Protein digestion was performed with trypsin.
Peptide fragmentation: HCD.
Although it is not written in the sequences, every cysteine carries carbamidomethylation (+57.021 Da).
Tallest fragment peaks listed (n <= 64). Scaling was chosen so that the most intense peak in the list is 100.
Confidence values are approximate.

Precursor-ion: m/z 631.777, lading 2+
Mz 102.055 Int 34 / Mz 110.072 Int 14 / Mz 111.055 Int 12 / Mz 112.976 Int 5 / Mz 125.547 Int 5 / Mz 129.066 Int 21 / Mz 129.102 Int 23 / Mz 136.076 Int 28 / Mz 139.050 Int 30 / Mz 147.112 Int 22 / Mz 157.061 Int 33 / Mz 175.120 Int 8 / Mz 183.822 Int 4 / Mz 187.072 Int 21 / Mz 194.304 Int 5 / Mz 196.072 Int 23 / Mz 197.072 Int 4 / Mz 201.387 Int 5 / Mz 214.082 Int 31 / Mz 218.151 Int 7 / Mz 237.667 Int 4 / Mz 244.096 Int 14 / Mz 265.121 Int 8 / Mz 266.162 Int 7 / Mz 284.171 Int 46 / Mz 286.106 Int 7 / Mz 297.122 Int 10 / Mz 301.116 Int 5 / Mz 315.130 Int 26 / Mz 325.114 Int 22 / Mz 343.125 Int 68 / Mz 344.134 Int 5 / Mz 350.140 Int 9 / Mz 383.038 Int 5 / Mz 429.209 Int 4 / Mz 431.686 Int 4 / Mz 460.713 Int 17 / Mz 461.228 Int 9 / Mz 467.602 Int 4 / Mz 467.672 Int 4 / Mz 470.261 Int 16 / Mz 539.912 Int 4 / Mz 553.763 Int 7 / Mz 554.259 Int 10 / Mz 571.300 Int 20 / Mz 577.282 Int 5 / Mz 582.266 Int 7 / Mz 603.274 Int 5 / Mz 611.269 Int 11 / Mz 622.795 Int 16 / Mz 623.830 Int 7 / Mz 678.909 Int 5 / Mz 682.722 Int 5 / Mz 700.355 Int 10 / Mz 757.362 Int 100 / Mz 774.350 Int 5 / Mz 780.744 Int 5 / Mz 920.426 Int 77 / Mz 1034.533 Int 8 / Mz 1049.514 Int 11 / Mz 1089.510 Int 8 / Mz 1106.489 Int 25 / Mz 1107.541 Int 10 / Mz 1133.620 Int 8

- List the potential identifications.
  [Acetyl]-GGGEYGETWHK
Estimated confidence: 0.99

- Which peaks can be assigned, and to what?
  102.055	imm E
110.072	imm H
129.066	a2
129.102	y1-H2O
136.076	imm Y
139.050	b2-H2O
147.112	y1
157.061	b2
187.072	int GE
196.072	b3-H2O
214.082	b3
266.162	y2-H2O
284.171	y2
315.130	a4
325.114	b4-H2O
343.125	b4
460.713	y7^2+
571.300	y4
757.362	y6
920.426	y7
1106.489	y9

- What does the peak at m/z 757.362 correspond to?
  The signal at m/z 757.362 is annotated y6: the last 6 residues (GETWHK), charge 1+.

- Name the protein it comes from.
  Prolyl endopeptidase (PREP, P48147), residues 506 to 516.

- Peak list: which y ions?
  y1, y2, y4, y6, y7 and y9.